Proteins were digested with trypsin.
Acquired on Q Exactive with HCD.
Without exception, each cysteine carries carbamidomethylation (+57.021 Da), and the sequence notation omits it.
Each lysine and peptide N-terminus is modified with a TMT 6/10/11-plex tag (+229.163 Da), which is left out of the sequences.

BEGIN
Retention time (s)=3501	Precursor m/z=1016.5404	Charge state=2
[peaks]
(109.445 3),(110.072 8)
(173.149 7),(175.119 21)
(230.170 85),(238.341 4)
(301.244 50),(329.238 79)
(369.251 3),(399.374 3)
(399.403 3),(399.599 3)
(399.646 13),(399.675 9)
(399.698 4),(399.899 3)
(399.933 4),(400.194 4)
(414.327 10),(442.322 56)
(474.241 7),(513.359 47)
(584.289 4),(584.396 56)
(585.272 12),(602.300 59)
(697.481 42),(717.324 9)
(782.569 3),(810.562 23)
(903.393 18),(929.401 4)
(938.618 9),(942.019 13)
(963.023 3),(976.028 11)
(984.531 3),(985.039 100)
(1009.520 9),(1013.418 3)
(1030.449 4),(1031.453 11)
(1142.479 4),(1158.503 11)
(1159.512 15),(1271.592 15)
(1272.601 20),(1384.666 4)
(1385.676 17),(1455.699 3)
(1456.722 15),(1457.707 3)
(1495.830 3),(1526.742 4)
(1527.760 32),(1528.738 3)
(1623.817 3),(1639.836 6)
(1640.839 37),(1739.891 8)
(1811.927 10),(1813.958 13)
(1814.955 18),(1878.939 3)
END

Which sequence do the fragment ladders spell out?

Precursor at m/z 1016.5404 and 2+, hence neutral mass 2031.066 Da.

y ions in order from the C-terminus, measured from water plus a proton (19.018):
y1 175.119: +156.101 = R
y ion 474.241: +299.122 = a gap (residues unknown)
y ion 602.300: +128.059 = Q
y ion 717.324: +115.024 = D
From the end of the y ladder to the whole peptide (MH+): 1314.75 = a gap (residues unknown)

b fragments, read from the N-terminus, starting with one proton (1.007):
b1 329.238: +328.231 = V with the terminal +229.16
b2 442.322: +113.084 = L/I
b3 513.359: +71.037 = A
b4 584.396: +71.037 = A
b5 697.481: +113.085 = L/I
b6 810.562: +113.081 = L/I
b7 938.618: +128.056 = Q

The complement of y 717.324 lies 377.14 from b 938.618: a gap (residues unknown)

The steps fix VLAALLQ[377.14]DQ[299.122]R, where a mass stands for residues that they leave open. Each L may be isoleucine.

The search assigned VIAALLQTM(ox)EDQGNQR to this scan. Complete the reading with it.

- TM(ox)E: calculated 377.126, observed 377.14
- GNQ: calculated 299.123, observed 299.122
Total: 2031.062 Da calculated, 2031.066 Da from the precursor.

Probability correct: 99%
What each peak is: y1 (175.119), whole tag (230.170), a1 (301.244), b1 (329.238), internal IAAL (369.251), y3-17 (400.194), a2 (414.327), b2 (442.322), y4 (474.241), b3 (513.359), b4 (584.396), y5-17 (585.272), y5 (602.300), b5 (697.481), y6 (717.324), a6 (782.569), b6 (810.562), y8-64 (929.401), b7 (938.618), p-64(2+) (984.531), y9-64 (1030.449), y11-64 (1271.592), y11-64+i (1272.601), y15-64 (1639.836)